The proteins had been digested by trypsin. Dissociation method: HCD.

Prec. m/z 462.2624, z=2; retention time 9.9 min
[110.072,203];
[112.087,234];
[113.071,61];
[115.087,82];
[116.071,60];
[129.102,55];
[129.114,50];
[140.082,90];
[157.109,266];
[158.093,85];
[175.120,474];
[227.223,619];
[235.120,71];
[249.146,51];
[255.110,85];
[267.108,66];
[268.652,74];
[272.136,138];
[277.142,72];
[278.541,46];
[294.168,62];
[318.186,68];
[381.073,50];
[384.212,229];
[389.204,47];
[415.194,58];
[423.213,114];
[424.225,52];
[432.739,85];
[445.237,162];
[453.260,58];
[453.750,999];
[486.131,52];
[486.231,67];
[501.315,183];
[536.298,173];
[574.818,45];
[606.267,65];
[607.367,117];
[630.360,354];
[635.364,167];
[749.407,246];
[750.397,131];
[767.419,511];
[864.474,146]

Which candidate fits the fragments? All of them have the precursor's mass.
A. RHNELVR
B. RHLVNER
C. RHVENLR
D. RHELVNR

Candidate D, RHELVNR.

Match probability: 0.99
Annotation:
- 110.07: Imm-H
- 112.09: Imm-R-NH3
- 129.11: a1
- 157.11: y1-H2O
- 158.09: y1-NH3
- 175.12: y1
- 267.11: internal-HE
- 268.65: b4++
- 272.14: y2-NH3
- 277.14: b2-NH3
- 294.17: b2
- 318.19: b5++
- 384.21: y6++
- 423.21: b3
- 453.26: p-H2O++
- 453.75: p-NH3++
- 501.32: y4
- 536.30: b4
- 607.37: a5
- 630.36: y5
- 635.36: b5
- 749.41: b6
- 750.40: y6-NH3
- 767.42: y6